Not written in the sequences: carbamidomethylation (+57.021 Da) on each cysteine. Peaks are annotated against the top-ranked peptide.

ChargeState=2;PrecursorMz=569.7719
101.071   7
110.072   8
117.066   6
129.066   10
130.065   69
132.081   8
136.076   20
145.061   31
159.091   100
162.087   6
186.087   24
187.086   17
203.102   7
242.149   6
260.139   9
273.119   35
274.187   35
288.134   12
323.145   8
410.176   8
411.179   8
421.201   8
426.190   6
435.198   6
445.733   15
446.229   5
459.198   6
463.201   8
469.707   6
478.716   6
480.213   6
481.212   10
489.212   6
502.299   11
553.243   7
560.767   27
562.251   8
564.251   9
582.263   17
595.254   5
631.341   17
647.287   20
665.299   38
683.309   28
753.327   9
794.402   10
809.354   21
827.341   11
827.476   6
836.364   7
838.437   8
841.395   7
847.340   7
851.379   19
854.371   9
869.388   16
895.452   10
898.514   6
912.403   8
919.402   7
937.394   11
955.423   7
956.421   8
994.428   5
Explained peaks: a1 at 101.071; immonium Y at 136.076; y2 at 274.187; y4 at 502.299; precursor-H2O++ at 560.767; y5 at 631.341; y6 at 794.402; b7-H2O at 847.340; y7 at 895.452
Interpretation: QDTYELDVR (99%)
Modified residues: none | Error: -0.9 ppm | Intensity explained: 16% | Bonds covered: 5 of 8 | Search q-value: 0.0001 | Protein match: Protocadherin-8 (Pcdh8, D3ZE55) | Position in protein: 317-325 | Measured neutral mass: 1137.529 Da | Residues whose order the peaks leave open: Q1-D2, L6-D7, V8-R9

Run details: The sample is from Rattus norvegicus. Sample details: strain: Sprague-Dawley; material: primary hippocampal neurons; extract: streptavidin pull-down of biotinylated proteins. The digesting enzyme was trypsin. Ions fragmented via HCD.